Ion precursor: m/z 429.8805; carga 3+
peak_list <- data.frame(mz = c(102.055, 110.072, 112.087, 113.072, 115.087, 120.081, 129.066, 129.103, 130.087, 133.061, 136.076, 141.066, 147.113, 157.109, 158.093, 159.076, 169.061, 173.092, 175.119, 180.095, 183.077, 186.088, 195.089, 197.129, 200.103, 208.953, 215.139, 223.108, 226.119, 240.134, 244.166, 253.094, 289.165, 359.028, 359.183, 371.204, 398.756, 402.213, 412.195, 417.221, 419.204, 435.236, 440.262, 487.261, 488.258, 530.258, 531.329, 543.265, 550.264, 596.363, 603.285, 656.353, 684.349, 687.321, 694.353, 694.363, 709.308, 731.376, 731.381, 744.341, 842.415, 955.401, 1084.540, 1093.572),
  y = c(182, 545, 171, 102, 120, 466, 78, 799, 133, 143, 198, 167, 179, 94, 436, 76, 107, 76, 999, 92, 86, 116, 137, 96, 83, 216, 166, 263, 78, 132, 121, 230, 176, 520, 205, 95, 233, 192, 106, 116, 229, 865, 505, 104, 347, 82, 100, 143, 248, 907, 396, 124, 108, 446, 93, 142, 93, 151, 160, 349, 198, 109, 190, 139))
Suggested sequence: NAELEKDAQNR [high]
Modifications: none; Elemental formula: C51H86N18O21; Monoisotopic mass: 1286.6215 Da; Cleavages seen: 8 of 10; Protein: Transcriptional regulator QRICH1 (QRICH1, Q2TAL8); Position in protein: 490-500; Measured neutral mass: 1286.620 Da; Residues whose order the peaks leave open: N1-A2, L4-E5
Marked peaks: 102.055 [Imm-E] | 112.087 [Imm-R-NH3] | 157.109 [y1-H2O] | 158.093 [a2] | 169.061 [b2-NH3] | 175.119 [y1] | 186.088 [b2] | 289.165 [y2] | 417.221 [y3] | 487.261 [y8++] | 488.258 [y4] | 543.265 [y9-NH3++] | 603.285 [y5] | 731.381 [y6] | 842.415 [y7-H2O] | 1084.540 [y9-H2O]

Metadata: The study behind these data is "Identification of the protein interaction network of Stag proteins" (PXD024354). The analysed material came from Homo sapiens. The study maps chromatin-bound STAG1 (SA1) interaction partners in HCT116 cells with and without acute auxin-induced RAD21 (cohesin) degradation. SA1 immunoprecipitations from untreated, auxin-treated, control siRNA and SA1 siRNA cells, plus IgG mock pulldowns, were compared by label-free quantification in three biological replicates. Chromatin fractionation, SA1 or IgG immunoprecipitation, short SDS-PAGE run, in-gel TCEP reduction, chloroacetamide alkylation, trypsin digestion; nanoLC C18 60 min gradient on Q Exactive Plus, DDA top10 HCD, MaxQuant LFQ and MSstats. The sample: strain: HCT116 RAD21-mAID-mClover OsTIR1; material: chromatin-bound protein immunoprecipitate. Peptides were generated by digestion with trypsin. The peak lists were processed by MaxQuant, which moves fragments of known charge to their 1+ m/z.